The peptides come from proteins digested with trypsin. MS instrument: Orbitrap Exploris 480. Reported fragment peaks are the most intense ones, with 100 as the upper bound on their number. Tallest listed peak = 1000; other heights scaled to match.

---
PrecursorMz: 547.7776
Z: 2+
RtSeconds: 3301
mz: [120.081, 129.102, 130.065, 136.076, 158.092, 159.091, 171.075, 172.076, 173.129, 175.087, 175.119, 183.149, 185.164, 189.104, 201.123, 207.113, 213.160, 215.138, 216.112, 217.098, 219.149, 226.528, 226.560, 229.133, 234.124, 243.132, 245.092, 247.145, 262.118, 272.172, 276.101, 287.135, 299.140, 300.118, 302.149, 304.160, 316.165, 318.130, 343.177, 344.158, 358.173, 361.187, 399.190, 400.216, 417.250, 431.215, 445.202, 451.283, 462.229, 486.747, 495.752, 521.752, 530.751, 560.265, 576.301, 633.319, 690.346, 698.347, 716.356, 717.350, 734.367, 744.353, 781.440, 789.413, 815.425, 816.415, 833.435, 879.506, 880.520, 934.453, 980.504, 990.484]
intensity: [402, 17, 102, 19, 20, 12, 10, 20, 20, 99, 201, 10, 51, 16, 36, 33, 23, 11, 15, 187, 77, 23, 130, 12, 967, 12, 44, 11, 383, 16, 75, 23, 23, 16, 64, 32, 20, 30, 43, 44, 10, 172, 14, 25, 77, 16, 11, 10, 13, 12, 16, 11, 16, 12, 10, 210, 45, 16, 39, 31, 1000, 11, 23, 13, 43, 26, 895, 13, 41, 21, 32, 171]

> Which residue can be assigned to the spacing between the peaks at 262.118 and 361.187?
With a residue mass of 99.068, valine (V) matches the gap of 99.069.

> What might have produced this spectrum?
NFVTSELER (prob. 0.99)

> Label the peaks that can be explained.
{"immonium F": 120.081, "y1-NH3+": 158.092, "VT-CO internal": 173.129, "y1+": 175.119, "VT internal": 201.123, "EL-CO internal": 215.138, "FV-CO internal": 219.149, "a2+": 234.124, "EL internal": 243.132, "b2-NH3+": 245.092, "FV internal": 247.145, "b2+": 262.118, "y2-NH3+": 287.135, "TSE-H2O internal": 300.118, "y2+": 304.160, "TSE internal": 318.130, "b3-H2O+": 343.177, "b3-NH3+": 344.158, "b3+": 361.187, "y3-NH3+": 400.216, "y3+": 417.250, "TSEL internal": 431.215, "b4-NH3+": 445.202, "y5+": 633.319, "y6-H2O+": 716.356, "y6+": 734.367, "y7-H2O+": 815.425, "y7-NH3+": 816.415, "y7+": 833.435, "y8+": 980.504}

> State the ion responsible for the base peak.
Ion: y6+. m/z: 734.367. Corresponds to the last 6 residues (TSELER), charge 1+.

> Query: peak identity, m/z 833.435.
The annotation at m/z 833.435 is y7+, which stands for the last 7 residues (VTSELER), charge 1+.

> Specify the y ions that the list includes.
y1, y2, y3, y5, y6, y7 and y8.

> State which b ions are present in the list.
b2 and b3.